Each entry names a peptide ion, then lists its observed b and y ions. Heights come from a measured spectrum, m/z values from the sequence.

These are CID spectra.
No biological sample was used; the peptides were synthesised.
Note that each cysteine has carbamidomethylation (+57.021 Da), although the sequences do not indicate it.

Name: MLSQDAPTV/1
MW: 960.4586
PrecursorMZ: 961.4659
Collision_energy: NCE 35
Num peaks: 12
316.187 138 y3
332.164 17 b3
387.224 94 y4
460.222 44 b4
502.251 21 y5
575.249 123 b5
630.309 68 y6
646.286 999 b6
717.341 239 y7
743.339 50 b7
830.425 13 y8
844.387 209 b8

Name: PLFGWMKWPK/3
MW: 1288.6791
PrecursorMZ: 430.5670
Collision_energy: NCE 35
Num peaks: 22
147.113 23 y1
211.144 116 b2
244.166 67 y2
279.674 18 y4++
345.194 39 y5++
358.213 23 b3
415.234 44 b4
430.728 2 b7++
438.233 26 y6++
466.744 119 y7++
523.768 48 b8++
540.278 999 y8++
558.340 148 y4
572.294 36 b9++
596.820 715 y9++
601.313 57 b5
689.380 66 y5
732.354 26 b6
860.449 12 b7
875.460 12 y6
932.481 27 y7
1046.528 17 b8

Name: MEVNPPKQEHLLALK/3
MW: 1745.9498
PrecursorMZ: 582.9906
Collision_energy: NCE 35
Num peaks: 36
260.197 12 y2
261.090 237 b2
279.205 1 y5++
331.234 14 y3
347.734 20 y6++
360.159 76 b3
412.255 6 y7++
444.318 24 y4
474.202 80 b4
476.285 19 y8++
527.255 19 b9++
540.332 29 y9++
557.402 43 y5
571.254 126 b5
588.859 30 y10++
595.785 10 b10++
637.385 615 y11++
652.327 22 b11++
668.307 4 b6
694.406 559 y12++
694.461 559 y6
708.869 23 b12++
743.941 999 y13++
744.387 999 b13++
796.402 4 b7
800.929 58 b14++
808.462 415 y14++
823.504 15 y7
924.461 4 b8
951.562 17 y8
1053.503 5 b9
1079.657 3 y9
1176.710 8 y10
1190.562 1 b10
1273.763 5 y11
1303.646 1 b11

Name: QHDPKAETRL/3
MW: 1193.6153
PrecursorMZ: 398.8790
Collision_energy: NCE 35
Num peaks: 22
132.102 1 y1
191.079 1 b3++
195.129 1 y3++
259.650 1 y4++
266.125 5 b2
288.203 1 y2
295.169 6 y5++
303.653 1 b5++
339.172 1 b6++
359.216 9 y6++
381.152 144 b3
389.251 10 y3
403.693 1 b7++
407.743 999 y7++
465.256 10 y8++
478.204 1 b4
518.293 5 y4
533.786 1 y9++
589.330 43 y5
606.299 1 b5
717.425 2 y6
814.478 1 y7

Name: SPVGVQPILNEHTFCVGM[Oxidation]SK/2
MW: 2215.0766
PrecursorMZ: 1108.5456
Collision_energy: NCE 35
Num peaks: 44
341.182 23 b4
381.180 24 y3
438.202 134 y4
440.250 136 b5
537.270 45 y5
568.309 252 b6
606.263 22 y10++
636.341 26 b12++
663.284 41 y11++
665.362 13 b7
697.301 152 y6
719.826 26 y12++
760.399 34 b14++
776.368 17 y13++
778.446 114 b8
824.895 264 y14++
840.414 29 b15++
844.369 187 y7
891.530 145 b9
918.459 20 b17++
938.458 95 y16++
945.417 275 y8
966.969 999 y17++
991.977 90 b18++
1005.573 78 b10
1016.503 384 y18++
1035.493 87 b19++
1082.476 285 y9
1134.615 87 b11
1211.518 175 y10
1271.674 151 b12
1325.561 300 y11
1372.722 139 b13
1438.645 221 y12
1519.790 133 b14
1551.729 27 y13
1648.782 963 y14
1679.821 89 b15
1776.841 77 y15
1778.889 169 b16
1835.911 14 b17
1875.909 10 y16
1932.931 43 y17
1982.946 2 b18

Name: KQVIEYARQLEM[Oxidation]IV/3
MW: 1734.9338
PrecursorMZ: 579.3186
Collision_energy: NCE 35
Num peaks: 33
231.170 58 y2
235.160 3 b4++
257.161 2 b2
356.229 5 b3
378.206 38 y3
381.213 13 b6++
416.732 21 b7++
452.750 4 y7++
469.313 10 b4
488.268 7 y8++
494.782 31 b8++
507.248 56 y4
558.812 45 b9++
569.800 3 y9++
598.356 23 b5
615.354 120 b10++
620.332 9 y5
634.321 7 y10++
679.875 163 b11++
740.397 6 y12++
748.391 13 y6
753.393 940 b12++
761.419 23 b6
804.427 14 y13++
809.935 999 b13++
832.456 12 b7
904.492 7 y7
975.529 2 y8
988.557 1 b8
1116.616 1 b9
1138.593 1 y9
1229.700 1 b10
1358.743 1 b11

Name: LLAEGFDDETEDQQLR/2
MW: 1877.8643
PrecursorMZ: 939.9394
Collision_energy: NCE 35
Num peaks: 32
288.203 42 y2
298.213 36 b3
416.262 153 y3
427.255 69 b4
484.277 32 b5
544.320 304 y4
567.257 11 y9++
631.345 101 b6
659.347 460 y5
698.305 23 y11++
726.815 58 y12++
746.372 209 b7
788.390 383 y6
791.337 381 y13++
826.855 999 y14++
861.399 201 b8
883.397 100 y15++
889.437 734 y7
990.441 173 b9
1018.480 289 y8
1091.489 131 b10
1133.507 507 y9
1220.532 165 b11
1248.534 804 y10
1335.559 225 b12
1395.602 337 y11
1452.624 732 y12
1463.617 108 b13
1581.666 135 y13
1591.676 100 b14
1652.703 101 y14
1704.760 178 b15

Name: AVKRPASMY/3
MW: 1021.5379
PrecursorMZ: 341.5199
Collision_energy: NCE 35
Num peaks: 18
150.108 1 b3++
171.113 9 b2
182.081 206 y1
228.158 2 b4++
299.208 4 b3
312.203 1 b6++
313.122 6 y2
355.719 11 b7++
400.154 1 y3
421.239 999 b8++
426.723 18 y7++
455.309 25 b4
471.191 12 y4
476.258 1 y8++
552.362 1 b5
568.244 16 y5
623.399 1 b6
710.431 1 b7

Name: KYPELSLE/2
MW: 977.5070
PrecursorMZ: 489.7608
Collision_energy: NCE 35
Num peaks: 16
148.060 205 y1
261.145 219 y2
292.166 300 b2
316.176 1 b5++
348.177 267 y3
359.692 20 b6++
389.218 22 b3
416.234 136 b7++
461.261 149 y4
518.261 136 b4
590.303 54 y5
631.345 513 b5
687.356 546 y6
718.377 415 b6
831.461 999 b7
850.419 7 y7